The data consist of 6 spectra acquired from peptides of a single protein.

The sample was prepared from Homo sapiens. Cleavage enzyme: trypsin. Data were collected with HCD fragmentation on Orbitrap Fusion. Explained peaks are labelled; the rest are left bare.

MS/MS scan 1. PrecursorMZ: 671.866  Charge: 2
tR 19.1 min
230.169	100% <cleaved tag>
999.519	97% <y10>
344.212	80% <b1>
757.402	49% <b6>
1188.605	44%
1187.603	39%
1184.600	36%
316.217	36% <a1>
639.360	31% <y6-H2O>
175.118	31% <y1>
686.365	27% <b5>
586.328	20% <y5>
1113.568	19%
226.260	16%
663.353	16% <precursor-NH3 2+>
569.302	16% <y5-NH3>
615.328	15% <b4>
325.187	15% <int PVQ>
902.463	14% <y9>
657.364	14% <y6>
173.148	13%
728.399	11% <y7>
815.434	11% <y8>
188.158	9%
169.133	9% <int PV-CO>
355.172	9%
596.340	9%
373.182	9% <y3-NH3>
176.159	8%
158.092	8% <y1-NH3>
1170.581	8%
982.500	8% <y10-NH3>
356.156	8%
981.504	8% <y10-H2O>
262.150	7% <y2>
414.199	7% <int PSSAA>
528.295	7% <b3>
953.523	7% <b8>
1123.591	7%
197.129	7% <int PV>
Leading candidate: [TMT6plex]-NPSSAAPVQSR
Probability: 99%
Also possible: none close

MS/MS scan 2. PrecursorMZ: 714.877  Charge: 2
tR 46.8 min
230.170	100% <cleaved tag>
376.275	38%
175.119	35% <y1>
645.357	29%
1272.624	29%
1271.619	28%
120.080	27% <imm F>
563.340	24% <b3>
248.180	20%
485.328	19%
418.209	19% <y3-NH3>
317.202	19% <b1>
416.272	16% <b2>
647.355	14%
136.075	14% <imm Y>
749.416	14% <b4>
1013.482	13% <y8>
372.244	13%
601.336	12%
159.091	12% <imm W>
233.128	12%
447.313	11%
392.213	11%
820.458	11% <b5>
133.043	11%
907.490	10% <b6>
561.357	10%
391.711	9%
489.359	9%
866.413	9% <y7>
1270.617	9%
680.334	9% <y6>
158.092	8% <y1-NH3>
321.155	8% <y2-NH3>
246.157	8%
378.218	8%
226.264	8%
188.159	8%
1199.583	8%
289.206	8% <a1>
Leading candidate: [TMT6plex]-SVFWASSPYR
Probability: 99%
Also possible: none close

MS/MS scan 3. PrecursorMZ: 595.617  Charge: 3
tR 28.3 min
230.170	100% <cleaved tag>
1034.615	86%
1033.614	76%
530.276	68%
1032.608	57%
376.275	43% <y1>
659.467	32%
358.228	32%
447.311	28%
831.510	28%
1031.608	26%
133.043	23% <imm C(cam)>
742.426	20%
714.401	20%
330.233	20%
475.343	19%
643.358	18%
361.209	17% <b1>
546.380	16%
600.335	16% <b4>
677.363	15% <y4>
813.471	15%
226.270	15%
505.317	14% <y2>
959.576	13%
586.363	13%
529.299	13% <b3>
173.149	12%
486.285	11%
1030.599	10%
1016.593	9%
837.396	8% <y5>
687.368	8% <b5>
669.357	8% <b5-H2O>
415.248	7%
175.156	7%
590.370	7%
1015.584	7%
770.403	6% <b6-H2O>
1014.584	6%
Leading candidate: [TMT6plex]-MPAASTC[Carbamidomethyl]C[Carbamidomethyl]GDEK[TMT6plex]
Probability: 99%
Also possible: none close

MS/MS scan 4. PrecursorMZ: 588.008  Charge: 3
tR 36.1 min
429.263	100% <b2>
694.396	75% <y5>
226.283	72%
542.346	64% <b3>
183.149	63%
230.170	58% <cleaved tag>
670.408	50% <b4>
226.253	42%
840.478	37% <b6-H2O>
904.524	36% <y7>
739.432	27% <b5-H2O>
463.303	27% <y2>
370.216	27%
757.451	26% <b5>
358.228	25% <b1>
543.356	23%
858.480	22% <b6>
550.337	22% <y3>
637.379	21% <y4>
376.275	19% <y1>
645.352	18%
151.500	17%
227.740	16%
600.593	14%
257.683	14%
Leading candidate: [TMT6plex]-QALQSTPLGSSSK[TMT6plex]
Probability: 99%
Also possible: none close

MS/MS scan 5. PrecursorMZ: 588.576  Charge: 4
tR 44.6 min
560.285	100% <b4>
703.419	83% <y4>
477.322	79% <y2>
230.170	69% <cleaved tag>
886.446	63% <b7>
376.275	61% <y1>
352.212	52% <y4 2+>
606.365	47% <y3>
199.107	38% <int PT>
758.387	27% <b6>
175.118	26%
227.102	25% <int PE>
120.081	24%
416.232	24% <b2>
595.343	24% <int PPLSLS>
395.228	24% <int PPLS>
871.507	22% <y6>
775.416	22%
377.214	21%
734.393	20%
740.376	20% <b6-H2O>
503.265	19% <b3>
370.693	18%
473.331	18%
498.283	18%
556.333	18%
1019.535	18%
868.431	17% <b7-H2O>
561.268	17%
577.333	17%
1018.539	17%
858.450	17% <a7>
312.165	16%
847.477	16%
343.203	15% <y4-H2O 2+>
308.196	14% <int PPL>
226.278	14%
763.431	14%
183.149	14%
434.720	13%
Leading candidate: [TMT6plex]-ADSGPTQPPLSLSPAPETK[TMT6plex]
Probability: 99%
Also possible: none close

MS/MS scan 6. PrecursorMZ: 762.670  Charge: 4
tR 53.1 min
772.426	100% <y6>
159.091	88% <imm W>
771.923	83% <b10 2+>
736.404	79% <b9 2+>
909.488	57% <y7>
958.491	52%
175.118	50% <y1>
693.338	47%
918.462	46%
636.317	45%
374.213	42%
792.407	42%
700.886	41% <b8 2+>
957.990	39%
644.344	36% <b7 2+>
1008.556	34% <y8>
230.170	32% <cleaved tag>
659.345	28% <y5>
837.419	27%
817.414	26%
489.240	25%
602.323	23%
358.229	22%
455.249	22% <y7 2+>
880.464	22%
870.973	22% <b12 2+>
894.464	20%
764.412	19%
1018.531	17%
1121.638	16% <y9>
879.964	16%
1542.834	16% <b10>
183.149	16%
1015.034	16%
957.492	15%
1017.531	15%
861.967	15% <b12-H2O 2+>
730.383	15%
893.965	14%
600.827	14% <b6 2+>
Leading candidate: [TMT6plex]-EK[TMT6plex]PEEESLAAPTWLVHLQQVER
Probability: 99%
Also possible: none close

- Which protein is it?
  Protein transport protein Sec16A (SEC16A, O15027).